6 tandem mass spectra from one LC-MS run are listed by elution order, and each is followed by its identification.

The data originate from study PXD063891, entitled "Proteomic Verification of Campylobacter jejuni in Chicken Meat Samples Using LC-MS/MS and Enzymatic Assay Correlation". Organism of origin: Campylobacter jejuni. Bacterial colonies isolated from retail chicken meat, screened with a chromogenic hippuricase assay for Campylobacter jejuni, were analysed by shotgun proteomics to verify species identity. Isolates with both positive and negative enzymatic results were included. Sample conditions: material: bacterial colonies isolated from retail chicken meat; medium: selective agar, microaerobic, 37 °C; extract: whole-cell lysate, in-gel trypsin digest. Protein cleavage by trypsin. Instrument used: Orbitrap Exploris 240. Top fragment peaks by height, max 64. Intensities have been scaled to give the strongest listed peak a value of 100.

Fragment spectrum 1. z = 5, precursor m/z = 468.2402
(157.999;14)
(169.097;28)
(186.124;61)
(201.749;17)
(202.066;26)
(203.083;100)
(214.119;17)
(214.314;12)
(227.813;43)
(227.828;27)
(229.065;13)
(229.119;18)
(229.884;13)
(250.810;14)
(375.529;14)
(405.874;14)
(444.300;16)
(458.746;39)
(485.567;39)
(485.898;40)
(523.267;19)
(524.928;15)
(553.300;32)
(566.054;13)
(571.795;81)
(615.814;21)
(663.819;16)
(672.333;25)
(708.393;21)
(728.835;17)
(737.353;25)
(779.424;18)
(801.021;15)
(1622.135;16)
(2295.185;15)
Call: NVPAVDGIVENSPEHAGPHGGKR
Probability correct: 90%
Chemical formula: C99H157N33O33 | Matched intensity: 36% | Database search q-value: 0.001
Marked peaks: 186.124 -> a2 | 214.119 -> b2 | 458.746 -> y9^2 | 523.267 -> y10^2 | 553.300 -> internal-PAVDGI | 571.795 -> y11^2 | 663.819 -> y13-NH3^2 | 672.333 -> y13^2 | 708.393 -> y7 | 779.424 -> y8

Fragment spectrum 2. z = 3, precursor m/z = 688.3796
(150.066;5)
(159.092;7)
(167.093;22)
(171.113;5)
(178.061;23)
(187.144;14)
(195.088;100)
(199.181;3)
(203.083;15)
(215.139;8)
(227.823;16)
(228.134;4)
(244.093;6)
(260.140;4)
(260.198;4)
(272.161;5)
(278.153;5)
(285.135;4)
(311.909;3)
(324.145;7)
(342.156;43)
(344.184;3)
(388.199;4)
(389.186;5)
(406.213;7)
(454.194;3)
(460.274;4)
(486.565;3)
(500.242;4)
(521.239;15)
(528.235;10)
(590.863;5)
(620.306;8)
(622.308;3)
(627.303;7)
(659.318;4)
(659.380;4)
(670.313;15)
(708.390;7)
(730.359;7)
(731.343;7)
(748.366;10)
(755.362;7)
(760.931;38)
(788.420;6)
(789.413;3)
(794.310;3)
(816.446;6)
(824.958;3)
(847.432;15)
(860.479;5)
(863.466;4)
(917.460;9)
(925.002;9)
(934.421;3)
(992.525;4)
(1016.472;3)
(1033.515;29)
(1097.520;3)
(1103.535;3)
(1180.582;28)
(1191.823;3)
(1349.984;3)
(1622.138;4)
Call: TIEAQPNEPVELRAVQLR
Probability correct: 90%
Chemical formula: C89H151N27O29 | Matched intensity: 14% | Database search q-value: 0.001
Marked peaks: 187.144 -> a2 | 215.139 -> b2 | 344.184 -> b3 | 590.863 -> y10^2 | 760.931 -> y13^2 | 816.446 -> y14-NH3^2 | 824.958 -> y14^2 | 860.479 -> y15^2 | 925.002 -> y16^2

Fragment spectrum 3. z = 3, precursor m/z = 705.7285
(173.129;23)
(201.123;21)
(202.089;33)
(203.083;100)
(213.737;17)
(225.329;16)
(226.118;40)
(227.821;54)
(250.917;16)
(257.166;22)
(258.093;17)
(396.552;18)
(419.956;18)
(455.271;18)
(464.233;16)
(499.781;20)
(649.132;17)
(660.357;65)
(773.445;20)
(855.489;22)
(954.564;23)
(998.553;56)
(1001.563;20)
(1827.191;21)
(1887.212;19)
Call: SLTGTKPAVVYPQLPVSTEK
Probability correct: 90%
Chemical formula: C96H159N23O30 | Matched intensity: 37% | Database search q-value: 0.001
Marked peaks: 173.129 -> a2 | 201.123 -> b2 | 464.233 -> y4 | 499.781 -> y9^2 | 660.357 -> y6 | 773.445 -> y7 | 855.489 -> b9 | 954.564 -> b10 | 998.553 -> y9

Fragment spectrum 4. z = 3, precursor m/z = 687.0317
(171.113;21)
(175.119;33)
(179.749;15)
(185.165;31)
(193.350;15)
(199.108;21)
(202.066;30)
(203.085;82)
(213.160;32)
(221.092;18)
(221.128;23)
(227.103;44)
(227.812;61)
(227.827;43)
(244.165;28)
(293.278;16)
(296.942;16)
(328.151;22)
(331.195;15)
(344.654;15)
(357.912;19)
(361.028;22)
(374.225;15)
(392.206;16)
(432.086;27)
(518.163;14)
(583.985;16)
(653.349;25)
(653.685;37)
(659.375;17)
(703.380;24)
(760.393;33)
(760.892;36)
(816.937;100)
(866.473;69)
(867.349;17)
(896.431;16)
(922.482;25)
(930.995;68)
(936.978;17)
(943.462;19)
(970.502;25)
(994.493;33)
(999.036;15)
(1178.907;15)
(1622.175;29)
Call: TPEVLNQYVAREEIIER
Probability correct: 90%
Chemical formula: C90H147N25O30 | Matched intensity: 40% | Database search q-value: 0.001
Marked peaks: 171.113 -> a2 | 175.119 -> y1 | 199.108 -> b2 | 328.151 -> b3 | 653.349 -> y16^3 | 653.685 -> y16^3 M+1 | 659.375 -> y5 | 703.380 -> y11^2 | 760.393 -> y12^2 | 760.892 -> y12^2 M+1 | 816.937 -> y13^2 | 866.473 -> y14^2 | 922.482 -> y15-NH3^2 | 930.995 -> y15^2

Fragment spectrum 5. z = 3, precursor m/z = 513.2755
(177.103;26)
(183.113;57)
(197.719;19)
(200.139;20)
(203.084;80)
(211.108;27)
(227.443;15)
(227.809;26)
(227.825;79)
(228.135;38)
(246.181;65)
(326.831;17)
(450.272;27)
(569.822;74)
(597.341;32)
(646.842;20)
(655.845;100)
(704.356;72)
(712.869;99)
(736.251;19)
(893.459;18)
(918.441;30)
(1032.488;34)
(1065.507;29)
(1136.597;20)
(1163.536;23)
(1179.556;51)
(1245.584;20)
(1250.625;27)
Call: LNGDTGRNIFGFVK
Probability correct: 90%
Chemical formula: C69H108N20O20 | Matched intensity: 49% | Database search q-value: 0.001
Marked peaks: 200.139 -> a2 | 211.108 -> b2-NH3 | 228.135 -> b2 | 246.181 -> y2 | 450.272 -> y4 | 569.822 -> y10^2 | 597.341 -> y5 | 646.842 -> y12-H2O^2 | 655.845 -> y12^2 | 704.356 -> y13-NH3^2 | 712.869 -> y13^2

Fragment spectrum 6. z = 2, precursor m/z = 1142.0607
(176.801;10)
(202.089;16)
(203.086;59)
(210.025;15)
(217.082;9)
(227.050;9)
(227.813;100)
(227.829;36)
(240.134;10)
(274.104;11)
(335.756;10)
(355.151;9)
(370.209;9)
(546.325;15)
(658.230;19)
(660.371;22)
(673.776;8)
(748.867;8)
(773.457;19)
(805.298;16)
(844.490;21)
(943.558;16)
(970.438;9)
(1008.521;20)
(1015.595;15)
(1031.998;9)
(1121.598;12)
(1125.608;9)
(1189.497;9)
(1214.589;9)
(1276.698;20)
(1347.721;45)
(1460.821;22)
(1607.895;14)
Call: SGESEDAFIADFAVALNTGQIK
Probability correct: 90%
Chemical formula: C100H155N25O36 | Matched intensity: 37% | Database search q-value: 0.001
Marked peaks: 274.104 -> b3 | 546.325 -> y5 | 658.230 -> b7-H2O | 660.371 -> y6 | 773.457 -> y7 | 805.298 -> b8-H2O | 844.490 -> y8 | 943.558 -> y9 | 1276.698 -> y12 | 1347.721 -> y13 | 1460.821 -> y14 | 1607.895 -> y15